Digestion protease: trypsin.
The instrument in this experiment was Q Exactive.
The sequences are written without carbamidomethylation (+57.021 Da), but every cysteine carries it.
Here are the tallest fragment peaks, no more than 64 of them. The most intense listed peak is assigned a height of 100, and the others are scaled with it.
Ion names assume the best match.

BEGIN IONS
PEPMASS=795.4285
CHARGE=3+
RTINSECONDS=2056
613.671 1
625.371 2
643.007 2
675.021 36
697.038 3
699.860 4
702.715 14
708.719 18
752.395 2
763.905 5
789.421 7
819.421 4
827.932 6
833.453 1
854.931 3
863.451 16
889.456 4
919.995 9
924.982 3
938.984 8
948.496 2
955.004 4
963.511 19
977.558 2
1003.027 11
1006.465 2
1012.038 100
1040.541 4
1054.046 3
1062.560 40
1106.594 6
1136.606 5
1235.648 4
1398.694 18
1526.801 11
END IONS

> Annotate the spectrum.
int PSLAQK	625.37
y11++	699.86
b13-NH3++	752.40
y12++	763.91
prec-H2O+++	789.42
y13-NH3++	819.42
y13++	827.93
y14-NH3++	854.93
y14++	863.45
y15++	920.00
y16-NH3++	955.00
y16++	963.51
y8	977.56
y17-H2O++	1003.03
y17++	1012.04
y18-NH3++	1054.05
y18++	1062.56
y9	1106.59
y10	1235.65
y11	1398.69
y12	1526.80

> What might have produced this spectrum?
* LFTPSLAQKYEELYRQNGVK, high, 99%

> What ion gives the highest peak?
Ion: y17++. m/z: 1012.038. Corresponds to the last 17 residues (PSLAQKYEELYRQNGVK), charge 2+.

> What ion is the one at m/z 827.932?
m/z 827.932 is labelled y13++, which refers to the last 13 residues (QKYEELYRQNGVK), charge 2+.

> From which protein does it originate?
Monodehydroascorbate reductase, chloroplastic/mitochondrial (MDAR5, P92947), residues 255 to 274; it is shared, with other genes numbering 3.